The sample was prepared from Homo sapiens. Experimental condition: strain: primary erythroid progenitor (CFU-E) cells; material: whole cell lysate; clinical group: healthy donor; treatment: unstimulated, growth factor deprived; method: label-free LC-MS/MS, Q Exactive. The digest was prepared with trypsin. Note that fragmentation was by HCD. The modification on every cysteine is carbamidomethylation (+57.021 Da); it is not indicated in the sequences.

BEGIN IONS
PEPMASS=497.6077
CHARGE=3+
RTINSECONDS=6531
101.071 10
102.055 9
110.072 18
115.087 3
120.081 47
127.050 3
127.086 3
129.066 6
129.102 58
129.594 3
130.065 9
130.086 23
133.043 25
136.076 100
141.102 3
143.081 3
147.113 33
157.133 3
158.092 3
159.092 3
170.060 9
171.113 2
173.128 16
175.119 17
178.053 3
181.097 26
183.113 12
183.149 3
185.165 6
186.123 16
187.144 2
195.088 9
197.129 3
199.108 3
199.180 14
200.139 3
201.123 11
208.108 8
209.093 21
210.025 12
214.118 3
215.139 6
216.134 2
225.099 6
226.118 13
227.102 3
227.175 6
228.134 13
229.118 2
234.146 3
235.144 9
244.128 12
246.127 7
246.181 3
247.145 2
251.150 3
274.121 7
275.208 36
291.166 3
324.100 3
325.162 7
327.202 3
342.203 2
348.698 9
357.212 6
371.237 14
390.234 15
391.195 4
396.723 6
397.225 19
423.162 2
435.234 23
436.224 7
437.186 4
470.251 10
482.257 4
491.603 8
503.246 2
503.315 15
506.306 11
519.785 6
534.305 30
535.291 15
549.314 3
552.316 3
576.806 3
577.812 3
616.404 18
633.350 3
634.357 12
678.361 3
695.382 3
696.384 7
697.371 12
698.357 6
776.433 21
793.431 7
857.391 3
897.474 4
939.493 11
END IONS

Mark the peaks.
147.113 = y1; 275.208 = y2; 390.234 = y3; 503.315 = y4; 616.404 = y5; 776.433 = y6; 939.493 = y7; 470.251 = y7++; 519.785 = y8++; 576.806 = y9++; 633.350 = y10++; 226.118 = b2; 552.316 = b5; 129.102 = y1-H2O; 130.086 = y1-NH3; 129.594 = y2-NH3++; 208.108 = b2-H2O; 209.093 = b2-NH3; 435.234 = b4-H2O; 534.305 = b5-H2O; 535.291 = b5-NH3; 697.371 = b6-H2O; 857.391 = b7-H2O; 101.071 = a1; 491.603 = prec-H2O+++; 186.123 = int. NV-CO; 199.180 = int. LL-CO; 200.139 = int. LN-CO; 201.123 = int. LD-CO; 214.118 = int. NV; 216.134 = int. DK-CO; 227.175 = int. LL; 228.134 = int. LN; 229.118 = int. LD; 244.128 = int. DK; 246.127 = int. CL-CO; 274.121 = int. CL; 324.100 = int. YC; 327.202 = int. LNV; 342.203 = int. LLD; 357.212 = int. LDK; 437.186 = int. YCL; 133.043 = immonium C(cam); 136.076 = immonium Y

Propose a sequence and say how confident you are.
QPLNVYCLLDKK (0.99)

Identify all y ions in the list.
y1, y2, y3, y4, y5, y6, y7, y8, y9 and y10.

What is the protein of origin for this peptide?
Tripartite motif-containing protein 59 (TRIM59, Q8IWR1), residues 103 to 114.

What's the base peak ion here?
The signal at m/z 136.076 is annotated immonium Y: the immonium ion of tyrosine.